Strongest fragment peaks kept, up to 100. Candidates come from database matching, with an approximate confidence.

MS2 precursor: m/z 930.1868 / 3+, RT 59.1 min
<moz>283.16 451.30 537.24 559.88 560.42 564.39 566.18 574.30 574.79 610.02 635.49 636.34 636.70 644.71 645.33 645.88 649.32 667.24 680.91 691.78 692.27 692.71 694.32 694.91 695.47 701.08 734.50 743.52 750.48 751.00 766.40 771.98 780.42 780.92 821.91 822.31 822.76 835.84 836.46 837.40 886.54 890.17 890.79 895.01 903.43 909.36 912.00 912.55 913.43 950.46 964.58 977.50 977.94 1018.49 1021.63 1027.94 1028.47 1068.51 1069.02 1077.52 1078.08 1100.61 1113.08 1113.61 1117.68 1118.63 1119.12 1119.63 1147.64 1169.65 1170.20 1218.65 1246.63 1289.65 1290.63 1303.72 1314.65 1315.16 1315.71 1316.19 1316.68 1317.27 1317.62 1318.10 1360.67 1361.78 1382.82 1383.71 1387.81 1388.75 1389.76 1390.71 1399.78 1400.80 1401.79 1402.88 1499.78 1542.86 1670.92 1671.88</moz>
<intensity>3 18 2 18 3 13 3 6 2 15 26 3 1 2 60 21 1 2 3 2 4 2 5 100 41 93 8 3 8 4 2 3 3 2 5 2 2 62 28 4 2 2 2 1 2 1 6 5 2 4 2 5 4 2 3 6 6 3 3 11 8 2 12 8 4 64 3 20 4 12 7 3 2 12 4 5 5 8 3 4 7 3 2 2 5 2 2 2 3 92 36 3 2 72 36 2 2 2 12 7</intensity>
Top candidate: [TMTpro]-QRETAGAEAAVPGQPGETVAIK[TMTpro]
Estimated confidence: near certain, 99%
Modified residues: a TMTpro tag on the N-terminus and a TMTpro tag on K22
Elemental formula: C108[13C]14H204N30[15N]4O39
Share of listed intensity explained: 73%
Bond coverage: 14 of 21
Observed mass: 2787.539 Da
Residues whose order the peaks leave open: Q1-E8
Explained peaks:
694.91 b11++
701.08 y11++
1388.75 b11
1400.80 y11
1118.63 y8
835.84 b14++
645.33 b10++
1389.76 b11 isotope
1401.79 y11 isotope
635.49 y3
451.30 y1
559.88 y8++
610.02 b9++
564.39 y2
1169.65 b21++ or y21-H2O++
1289.65 b10
1670.92 b14
1113.08 b20++
1077.52 b19++
750.48 y12++
734.50 y4
1671.88 b14 isotope
574.30 b8++
977.50 b17++
1303.72 y10
1290.63 b10 isotope
1147.64 b8
1218.65 b9
743.52 b12++
1021.63 y7
636.34 y3 isotope
1068.51 b19-H2O++
771.98 b13++
1499.78 y12
964.58 y6
1542.86 b13

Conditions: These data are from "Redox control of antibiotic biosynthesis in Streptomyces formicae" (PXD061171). The origin of the sample is Streptomyces formicae. Recorded for this sample: material: whole-cell biomass; medium: SFM agar; time: 5 days growth. The protease used was trypsin. The spectra come from Orbitrap Eclipse, and fragmentation was by CID. Low-resolution MS/MS; allow 0.5 m/z on fragment masses.